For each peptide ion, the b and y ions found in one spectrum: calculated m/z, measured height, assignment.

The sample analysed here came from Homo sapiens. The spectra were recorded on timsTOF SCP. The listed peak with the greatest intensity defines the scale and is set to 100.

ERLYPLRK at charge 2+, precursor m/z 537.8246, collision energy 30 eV
286.15 67 b2
303.21 100 y2
416.30 45 y3
513.35 82 y4
562.30 59 b4
659.35 72 b5
676.41 89 y5
772.44 75 b6
789.50 39 y6

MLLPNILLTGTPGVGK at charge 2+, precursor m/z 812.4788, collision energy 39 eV
245.13 76 b2
358.22 68 b3
455.27 54 b4
457.28 74 y5
558.32 44 y6
569.31 44 b5
615.35 60 y7
682.40 36 b6
716.39 56 y8
795.48 59 b7
829.48 52 y9
908.56 38 b8
942.56 100 y10
1055.65 42 y11
1169.69 21 y12
1266.74 66 y13

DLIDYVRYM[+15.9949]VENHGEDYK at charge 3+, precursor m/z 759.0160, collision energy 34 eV
310.18 52 y2
342.20 59 b3
374.67 75 y6 2+
431.69 6 y7 2+
457.23 64 b4
554.25 37 y4
611.27 42 y5
748.33 100 y6
861.40 44 b14 2+
862.37 47 y7
909.91 30 y14 2+
967.42 57 y15 2+
983.44 50 b16 2+
1023.96 79 y16 2+
1527.71 45 b12